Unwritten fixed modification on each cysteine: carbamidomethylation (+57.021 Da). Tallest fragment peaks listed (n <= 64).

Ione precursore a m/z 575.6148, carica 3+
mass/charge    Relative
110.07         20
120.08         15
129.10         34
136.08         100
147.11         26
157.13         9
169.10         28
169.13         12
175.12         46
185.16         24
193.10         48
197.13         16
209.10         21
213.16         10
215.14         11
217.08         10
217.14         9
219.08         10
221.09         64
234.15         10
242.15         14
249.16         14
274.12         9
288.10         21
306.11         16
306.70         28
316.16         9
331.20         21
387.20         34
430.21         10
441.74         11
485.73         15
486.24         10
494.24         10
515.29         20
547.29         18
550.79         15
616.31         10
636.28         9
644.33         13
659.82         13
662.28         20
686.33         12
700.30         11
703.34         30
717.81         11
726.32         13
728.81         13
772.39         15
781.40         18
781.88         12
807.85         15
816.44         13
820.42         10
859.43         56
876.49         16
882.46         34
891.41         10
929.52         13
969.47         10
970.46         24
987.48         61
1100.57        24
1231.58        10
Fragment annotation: y1 +R = 175.12, y3 +PD = 387.20, y4 +K = 515.29, y5 +E = 644.33, y6 +Q = 772.39, y7 +S = 859.43, y7++ = 430.21, y8 +Q = 987.48, y8++ = 494.24, y9 +I = 1100.57, y9++ = 550.79, y10++ +M = 616.31, y11++ +S = 659.82, y12++ +S = 703.34, b2 +YG = 221.09, y8-H2O = 969.47, y8-NH3 = 970.46, y8-NH3++ = 485.73, a2 = 193.10, SM internal = 219.08, IQ internal = 242.15, SSM-H2O internal = 288.10, SSM internal = 306.11, immonium Y = 136.08
Leading candidate: YGVSSMIQSQEKPDR (99%)
PTMs: none; Chemical formula: C72H117N21O26S; Monoisotopic mass: 1723.8199 Da; Precursor error: +1.5 ppm; Share of listed intensity explained: 53%; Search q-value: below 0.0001; Species: Bos taurus; Observed mass: 1723.823 Da; Order not shown by the fragments: Y1-G2, P13-D14

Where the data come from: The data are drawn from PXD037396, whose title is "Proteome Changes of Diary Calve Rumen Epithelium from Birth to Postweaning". The sample derives from Bos taurus. Recorded for this sample: strain: Holstein; material: rumen epithelium. Proteins were cut into peptides with trypsin. Fragmentation: HCD; instrument: Q Exactive HF.